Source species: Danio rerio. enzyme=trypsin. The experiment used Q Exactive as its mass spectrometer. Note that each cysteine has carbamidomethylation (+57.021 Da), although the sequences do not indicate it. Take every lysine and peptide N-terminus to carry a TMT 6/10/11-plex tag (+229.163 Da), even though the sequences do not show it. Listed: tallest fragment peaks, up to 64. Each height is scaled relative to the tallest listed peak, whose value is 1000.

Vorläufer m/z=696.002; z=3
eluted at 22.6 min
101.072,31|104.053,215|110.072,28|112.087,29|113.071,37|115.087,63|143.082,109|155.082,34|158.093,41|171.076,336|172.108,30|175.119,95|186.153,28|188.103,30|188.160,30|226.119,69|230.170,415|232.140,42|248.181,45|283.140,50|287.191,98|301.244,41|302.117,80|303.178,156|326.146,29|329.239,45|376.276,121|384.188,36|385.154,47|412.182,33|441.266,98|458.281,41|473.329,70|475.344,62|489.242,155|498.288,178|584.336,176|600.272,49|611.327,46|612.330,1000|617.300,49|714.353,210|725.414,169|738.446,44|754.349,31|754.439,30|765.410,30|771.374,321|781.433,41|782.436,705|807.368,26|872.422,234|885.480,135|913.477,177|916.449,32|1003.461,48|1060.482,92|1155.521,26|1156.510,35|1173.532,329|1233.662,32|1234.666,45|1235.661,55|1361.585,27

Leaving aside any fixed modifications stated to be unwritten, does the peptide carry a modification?
Yes. Present: oxidation on P9.

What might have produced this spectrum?
GPGGNIGMP[+15.9949]GMTGPQGEAGR, probability 0.90; GPGGNIGMPGM[+15.9949]TGPQGEAGR, probability 0.05
Same sequence; the site is what is uncertain.

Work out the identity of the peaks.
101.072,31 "imm(Q)"|104.053,215 "imm(M)"|110.072,28 "unknown"|112.087,29 "imm(R-NH3)"|113.071,37 "unknown"|115.087,63 "unknown"|143.082,109 "internal P[+15.9949]G-CO"|155.082,34 "internal PG"|158.093,41 "y1-NH3"|171.076,336 "internal P[+15.9949]G"|172.108,30 "unknown"|175.119,95 "y1"|186.153,28 "unknown"|188.103,30 "unknown"|188.160,30 "unknown"|226.119,69 "internal PQ"|230.170,415 "cleaved tag"|232.140,42 "y2"|248.181,45 "unknown"|283.140,50 "internal GPQ"|287.191,98 "b1"|301.244,41 "unknown"|302.117,80 "internal GMP[+15.9949]"|303.178,156 "y3"|326.146,29 "internal PGGN"|329.239,45 "unknown"|376.276,121 "unknown"|384.188,36 "internal TGPQ"|385.154,47 "unknown"|412.182,33 "internal PQGE"|441.266,98 "b3"|458.281,41 "unknown"|473.329,70 "unknown"|475.344,62 "unknown"|489.242,155 "y5"|498.288,178 "b4"|584.336,176 "a5"|600.272,49 "y6-NH3"|611.327,46 "unknown"|612.330,1000 "b5"|617.300,49 "y6"|714.353,210 "y7"|725.414,169 "b6"|738.446,44 "unknown"|754.349,31 "y8-NH3"|754.439,30 "a7"|765.410,30 "b7-NH3"|771.374,321 "y8"|781.433,41 "unknown"|782.436,705 "b7"|807.368,26 "unknown"|872.422,234 "y9"|885.480,135 "a8"|913.477,177 "b8"|916.449,32 "unknown"|1003.461,48 "y10"|1060.482,92 "y11"|1155.521,26 "y12-H2O"|1156.510,35 "y12-NH3"|1173.532,329 "y12"|1233.662,32 "unknown"|1234.666,45 "unknown"|1235.661,55 "unknown"|1361.585,27 "y14"

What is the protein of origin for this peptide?
Collagen alpha-2(I) chain isoform X1 (col1a2, Q6IQX2), residues 897 to 916.

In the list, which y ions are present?
y1, y2, y3, y5, y6, y7, y8, y9, y10, y11, y12 and y14.